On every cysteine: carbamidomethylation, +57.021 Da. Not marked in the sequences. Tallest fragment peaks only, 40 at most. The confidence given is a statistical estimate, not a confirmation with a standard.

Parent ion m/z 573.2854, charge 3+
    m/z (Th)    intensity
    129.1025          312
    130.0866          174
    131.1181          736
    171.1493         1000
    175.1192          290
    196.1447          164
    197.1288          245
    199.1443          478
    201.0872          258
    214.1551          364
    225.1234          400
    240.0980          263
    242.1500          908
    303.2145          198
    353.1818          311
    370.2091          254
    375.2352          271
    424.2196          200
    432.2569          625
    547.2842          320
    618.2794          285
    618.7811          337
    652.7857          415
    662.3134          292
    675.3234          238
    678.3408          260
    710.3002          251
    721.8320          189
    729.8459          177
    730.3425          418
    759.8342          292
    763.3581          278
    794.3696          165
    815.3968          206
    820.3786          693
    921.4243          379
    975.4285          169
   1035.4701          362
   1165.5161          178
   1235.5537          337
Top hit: IQQLAENTGTDDERK, 99%
Modifications: none | Chemical formula: C69H116N22O29 | Calculated monoisotopic mass: 1716.8279 Da | Precursor error: +3.8 ppm | Bond coverage: 11 of 14
Explained peaks: y2 = 303.21, y3 = 432.26, y4 = 547.28, y5 = 662.31, y6 = 763.36, y7 = 820.38, y8 = 921.42, y9 = 1035.47, y11 = 1235.55, y11++ = 618.28, b2 = 242.15, b3 = 370.21, y1-H2O = 129.10, y1-NH3 = 130.09, y13-H2O++ = 729.85, y13-NH3++ = 730.34, y14-NH3++ = 794.37, b2-NH3 = 225.12, b3-NH3 = 353.18, a2 = 214.16, int. AE = 201.09, y11++ 13C = 618.78
Probable co-eluting peptide: VVVDGSGQCHSTDTVR, charge 3, m/z 572.94; its peaks: y1 = 175.12, b2 = 199.14, y3 = 375.24, y6 = 678.34, y7 = 815.40, y8 = 975.43

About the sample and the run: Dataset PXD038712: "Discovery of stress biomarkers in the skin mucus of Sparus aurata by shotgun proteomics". Organism of origin: Sparus aurata. Conditions of this sample: material: skin mucus; treatment: hypoxia. Proteins were digested with trypsin. For these measurements the instrument was Q Exactive.